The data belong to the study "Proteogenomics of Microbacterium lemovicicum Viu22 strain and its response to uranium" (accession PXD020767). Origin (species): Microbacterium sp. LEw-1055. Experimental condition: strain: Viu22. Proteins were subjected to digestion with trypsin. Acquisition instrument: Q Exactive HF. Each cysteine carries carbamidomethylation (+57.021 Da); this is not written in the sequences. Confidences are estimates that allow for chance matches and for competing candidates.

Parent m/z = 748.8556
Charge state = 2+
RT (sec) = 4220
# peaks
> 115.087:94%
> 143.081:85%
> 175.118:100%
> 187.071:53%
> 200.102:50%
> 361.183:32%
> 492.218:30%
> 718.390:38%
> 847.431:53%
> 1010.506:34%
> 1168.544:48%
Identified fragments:
| m/z | ion |
|---|---|
| 175.118 | y1 +R |
| 361.183 | y3 +GE |
| 492.218 | y4 +M |
| 718.390 | y6 +LI |
| 847.431 | y7 +E |
| 143.081 | b2 +AA |
| 200.102 | b3 +G |
| 115.087 | a2 |
| 187.071 | internal GE |
Top hit: AAGEGTYELIMGER
Confidence: firm
Other possibilities: none in contention
Mods: none | Chemical formula: C63H101N17O23S | Error: -0.7 ppm | Explained intensity: 87% | Bond coverage: 7 of 13 | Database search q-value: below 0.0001 | Observed mass: 1495.697 Da | Stretches of unproven order: E4-Y7, G12-E13